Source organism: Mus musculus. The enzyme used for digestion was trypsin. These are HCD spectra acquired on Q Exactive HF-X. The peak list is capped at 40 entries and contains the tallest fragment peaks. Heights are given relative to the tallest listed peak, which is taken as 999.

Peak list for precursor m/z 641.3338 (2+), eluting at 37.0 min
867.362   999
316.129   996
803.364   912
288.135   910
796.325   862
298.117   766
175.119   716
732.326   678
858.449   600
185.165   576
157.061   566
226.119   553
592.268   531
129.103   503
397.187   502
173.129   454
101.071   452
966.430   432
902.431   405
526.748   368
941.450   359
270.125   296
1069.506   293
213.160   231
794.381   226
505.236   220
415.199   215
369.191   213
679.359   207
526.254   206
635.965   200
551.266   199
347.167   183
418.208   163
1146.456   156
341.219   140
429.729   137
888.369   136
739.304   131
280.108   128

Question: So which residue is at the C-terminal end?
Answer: The residue is arginine (R).

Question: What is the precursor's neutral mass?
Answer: 1280.653 Da, from (m/z − 1.00728) × 2.

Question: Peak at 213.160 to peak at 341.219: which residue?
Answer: A difference of 128.059 is observed; it matches glutamine (Q), residue mass 128.059.

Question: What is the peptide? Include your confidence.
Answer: LVQFDTSMKGR, probability 0.99

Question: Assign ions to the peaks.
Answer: 101.071 -> immonium Q, 175.119 -> y1, 185.165 -> a2, 213.160 -> b2, 341.219 -> b3, 526.254 -> y9-H2O++, 526.748 -> y9-NH3++, 679.359 -> y6, 794.381 -> y7, 941.450 -> y8, 1069.506 -> y9

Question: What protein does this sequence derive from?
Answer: Mitochondrial amidoxime reducing component 2 (Mtarc2, Q922Q1), residues 179 to 189.

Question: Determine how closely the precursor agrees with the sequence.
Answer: Expected m/z 641.3346; deviation -1.3 ppm.

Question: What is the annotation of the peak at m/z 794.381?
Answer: The peak at m/z 794.381 is y7: the last 7 residues (DTSMKGR), charge 1+.